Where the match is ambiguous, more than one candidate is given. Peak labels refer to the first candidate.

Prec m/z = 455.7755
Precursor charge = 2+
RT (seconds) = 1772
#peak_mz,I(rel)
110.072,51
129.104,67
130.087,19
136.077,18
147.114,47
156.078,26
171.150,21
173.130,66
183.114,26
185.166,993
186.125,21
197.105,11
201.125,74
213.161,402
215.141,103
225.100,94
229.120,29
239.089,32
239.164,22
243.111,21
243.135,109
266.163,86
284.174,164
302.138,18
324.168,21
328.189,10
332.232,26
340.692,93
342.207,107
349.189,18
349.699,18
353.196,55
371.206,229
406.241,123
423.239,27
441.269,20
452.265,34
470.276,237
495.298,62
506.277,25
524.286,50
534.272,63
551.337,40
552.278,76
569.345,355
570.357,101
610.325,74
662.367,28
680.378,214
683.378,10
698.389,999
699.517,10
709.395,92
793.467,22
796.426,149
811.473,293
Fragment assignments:
698.389  y6
185.166  a2
213.161  b2
569.345  y5
811.473  y7
470.276  y4
371.206  y3
680.378  y6-H2O
284.174  y2
406.241  y7²⁺
243.135  int(LE)
342.207  b3
215.141  int(LE-CO)
225.100  int(SH)
340.692  y6-H2O²⁺
266.163  y2-H2O
201.125  int(EV-CO)
129.104  y1-H2O
353.196  y3-H2O
110.072  H immonium
147.114  y1
551.337  y5-H2O
452.265  y4-H2O
229.120  int(EV)
423.239  int(VVSH)
793.467  y7-H2O
324.168  int(VSH)
130.087  y1-NH3
349.699  y6²⁺
197.105  int(SH-CO)
328.189  int(EVV)
Best match: VLEVVSHK
P(correct): 0.99
Modified residues: none
Elemental formula: C41H71N11O12
Share of listed intensity explained: 83%
Protein's organism: Homo sapiens
Measured neutral mass: 909.536 Da
Order not shown by the fragments: none

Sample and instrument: The sample is from Homo sapiens. Proteins were proteolysed with trypsin. Ions fragmented via HCD.